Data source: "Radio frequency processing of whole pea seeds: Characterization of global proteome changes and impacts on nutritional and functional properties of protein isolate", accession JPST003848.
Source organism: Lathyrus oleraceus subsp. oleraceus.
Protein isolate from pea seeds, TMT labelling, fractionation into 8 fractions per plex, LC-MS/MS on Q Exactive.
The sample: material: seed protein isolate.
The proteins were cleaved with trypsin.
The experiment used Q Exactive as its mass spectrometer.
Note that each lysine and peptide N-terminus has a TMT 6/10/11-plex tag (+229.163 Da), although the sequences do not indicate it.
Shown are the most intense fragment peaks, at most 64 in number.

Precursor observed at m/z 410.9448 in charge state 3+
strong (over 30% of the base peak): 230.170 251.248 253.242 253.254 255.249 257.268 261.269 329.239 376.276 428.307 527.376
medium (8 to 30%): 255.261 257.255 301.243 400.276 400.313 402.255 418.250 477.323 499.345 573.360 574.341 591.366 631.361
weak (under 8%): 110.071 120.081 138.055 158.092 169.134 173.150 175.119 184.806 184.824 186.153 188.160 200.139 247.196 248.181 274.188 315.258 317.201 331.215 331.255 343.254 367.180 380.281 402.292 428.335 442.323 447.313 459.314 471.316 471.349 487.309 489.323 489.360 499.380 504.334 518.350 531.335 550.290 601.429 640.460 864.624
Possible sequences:
- VVVLNTK [99%]
Modifications: only the fixed ones; Formula: C51[13C]8H105N11[15N]2O14; Calculated mass: 1229.8113 Da; Share of listed intensity explained: 49%; Bonds covered: 6 of 6; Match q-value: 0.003; Order not shown by the fragments: none
Labelled peaks: 230.170 is intact tag, 301.243 is a1, 329.239 is b1, 376.276 is y1, 400.313 is a2, 428.307 is b2, 459.314 is y2-H2O, 477.323 is y2, 499.380 is a3, 527.376 is b3, 573.360 is y3-H2O, 574.341 is y3-NH3, 591.366 is y3, 640.460 is b4